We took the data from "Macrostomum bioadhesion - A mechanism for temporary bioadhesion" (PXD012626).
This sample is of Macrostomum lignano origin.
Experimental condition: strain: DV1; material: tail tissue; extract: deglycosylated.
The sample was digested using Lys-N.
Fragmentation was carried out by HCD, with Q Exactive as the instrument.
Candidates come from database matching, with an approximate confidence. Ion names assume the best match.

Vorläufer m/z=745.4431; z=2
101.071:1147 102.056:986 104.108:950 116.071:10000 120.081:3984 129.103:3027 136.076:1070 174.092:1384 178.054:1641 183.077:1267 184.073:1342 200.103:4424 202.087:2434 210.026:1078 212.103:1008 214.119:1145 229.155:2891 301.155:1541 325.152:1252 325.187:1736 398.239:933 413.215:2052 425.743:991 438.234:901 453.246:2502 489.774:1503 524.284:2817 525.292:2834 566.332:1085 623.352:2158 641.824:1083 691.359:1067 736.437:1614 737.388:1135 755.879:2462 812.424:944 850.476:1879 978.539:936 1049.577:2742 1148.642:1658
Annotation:
116.071,y1
200.103,b2
229.155,y2
524.284,internal-PNIQA
1049.577,b11
453.246,internal-PNIQ
623.352,b7
413.215,b5
850.476,b9
325.187,internal-LPN
1148.642,b12
736.437,p-H2O++
183.077,b2-NH3
101.071,immonium Q
214.119,internal-GGV
737.388,b8
212.103,internal-PN
978.539,b10
Best hit: AQGGVLPNIQAVLLP, 99%
Formula: C68H116N18O19 | Theoretical neutral mass: 1488.8664 Da | Precursor mass error: +3.5 ppm | Bond coverage: 10 of 14 | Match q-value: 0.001 | Termini: one end was not made by the enzyme